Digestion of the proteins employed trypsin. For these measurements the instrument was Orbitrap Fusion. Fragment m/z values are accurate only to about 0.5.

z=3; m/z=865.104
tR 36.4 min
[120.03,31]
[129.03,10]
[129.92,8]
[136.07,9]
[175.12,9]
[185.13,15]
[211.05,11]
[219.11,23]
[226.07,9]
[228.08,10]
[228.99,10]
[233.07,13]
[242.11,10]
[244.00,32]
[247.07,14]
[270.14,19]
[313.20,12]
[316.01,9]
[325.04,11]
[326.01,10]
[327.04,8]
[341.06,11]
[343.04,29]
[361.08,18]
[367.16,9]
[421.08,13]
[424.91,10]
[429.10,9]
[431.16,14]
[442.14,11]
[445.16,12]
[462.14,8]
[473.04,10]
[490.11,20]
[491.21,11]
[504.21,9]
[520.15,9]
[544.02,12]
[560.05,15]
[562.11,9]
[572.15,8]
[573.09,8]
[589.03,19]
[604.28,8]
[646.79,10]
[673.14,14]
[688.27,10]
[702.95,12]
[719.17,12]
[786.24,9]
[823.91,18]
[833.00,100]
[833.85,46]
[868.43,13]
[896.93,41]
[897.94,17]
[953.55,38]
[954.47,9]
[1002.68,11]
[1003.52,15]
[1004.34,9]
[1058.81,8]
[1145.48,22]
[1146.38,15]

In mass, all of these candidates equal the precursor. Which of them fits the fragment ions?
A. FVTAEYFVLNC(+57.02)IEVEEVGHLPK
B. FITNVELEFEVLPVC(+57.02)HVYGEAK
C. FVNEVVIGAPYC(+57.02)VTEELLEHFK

C. The counts of b and y ions that match are 5 for A, 0 for B and 17 for C.

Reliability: very strong, 99%
Marked peaks: 120.03 (imm(F)), 129.03 (y1-H2O), 136.07 (imm(Y)), 219.11 (a2), 247.07 (b2), 343.04 (b3-H2O), 361.08 (b3), 431.16 (y3), 462.14 (a4), 490.11 (b4), 560.05 (y4), 572.15 (b5-NH3), 673.14 (y5), 688.27 (b6), 702.95 (y11++), 786.24 (y6), 833.00 (y13++), 868.43 (y14++), 896.93 (y15++), 953.55 (y16++), 1145.48 (y9), 1146.38 (y9 iso1)